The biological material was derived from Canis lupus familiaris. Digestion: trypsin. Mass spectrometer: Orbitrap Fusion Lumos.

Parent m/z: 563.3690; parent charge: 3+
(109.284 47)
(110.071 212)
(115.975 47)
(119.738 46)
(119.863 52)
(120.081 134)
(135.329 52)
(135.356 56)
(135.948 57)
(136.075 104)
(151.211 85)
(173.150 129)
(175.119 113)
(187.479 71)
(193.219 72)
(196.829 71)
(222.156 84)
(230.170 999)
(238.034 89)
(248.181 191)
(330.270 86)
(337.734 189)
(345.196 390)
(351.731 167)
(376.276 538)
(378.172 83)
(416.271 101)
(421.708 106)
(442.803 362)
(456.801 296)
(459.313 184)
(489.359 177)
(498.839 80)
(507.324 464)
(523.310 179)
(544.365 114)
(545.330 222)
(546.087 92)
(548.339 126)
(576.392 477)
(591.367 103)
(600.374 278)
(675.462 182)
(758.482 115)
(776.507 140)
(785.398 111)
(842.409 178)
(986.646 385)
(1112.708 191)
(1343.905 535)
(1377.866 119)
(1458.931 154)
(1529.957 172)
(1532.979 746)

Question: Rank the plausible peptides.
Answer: {"[TMT6plex]-DK[TMT6plex]PLTVSLK[TMT6plex]": "firm"}

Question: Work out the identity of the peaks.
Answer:
  376.28 y(1)
  489.36 y(2)
  576.39 y(3)
  675.46 y(4)
  776.51 y(5)
  986.65 y(7)
  1343.91 y(8)
  345.20 b(1)
  351.73 b(2)++
  456.80 b(4)++
  507.32 b(5)++
  1112.71 b(6)
  600.37 b(7)++
  548.34 b(6)-NH3++
  591.37 b(7)-H2O++
  230.17 whole tag